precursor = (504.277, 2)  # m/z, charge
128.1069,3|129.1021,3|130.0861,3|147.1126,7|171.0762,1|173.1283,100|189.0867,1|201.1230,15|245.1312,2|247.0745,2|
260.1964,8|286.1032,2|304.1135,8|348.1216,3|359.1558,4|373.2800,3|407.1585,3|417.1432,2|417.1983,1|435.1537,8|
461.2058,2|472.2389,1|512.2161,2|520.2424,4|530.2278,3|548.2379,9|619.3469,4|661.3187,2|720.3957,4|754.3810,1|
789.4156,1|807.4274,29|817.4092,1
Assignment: SLSTDMLIK
Est. probability: 99%
Mods: none; Intensity explained: 86%; Cleavages seen: 6 of 8; From protein: Citrate synthase (LOC113496076, A0A7E5VS57); Position in protein: 453-461; Organism: Trichoplusia ni
Interpreted peaks:
ion	m/z
y1-H2O	129.10
y1-NH3	130.09
y1	147.11
internal-ST-H2O	171.08
a2	173.13
internal-ST	189.09
b2	201.12
internal-ML	245.13
internal-DM	247.07
y2	260.20
internal-STD-H2O	286.10
internal-STD	304.11
internal-TDM	348.12
y3	373.28
internal-LSTD	417.20
internal-STDM	435.15
internal-TDML	461.21
y5	619.35
y6	720.40
y7-H2O	789.42
y7	807.43

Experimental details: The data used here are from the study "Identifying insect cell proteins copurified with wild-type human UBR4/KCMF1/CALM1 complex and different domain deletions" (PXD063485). Species of origin: Trichoplusia ni. Sample details: strain: High Five cells; material: purified recombinant human UBR4/KCMF1/CALM1 complex with copurified insect proteins; extract: HisTrap affinity and size-exclusion purification. For digestion, trypsin was used. Recorded with HCD fragmentation (instrument: Orbitrap Exploris 480).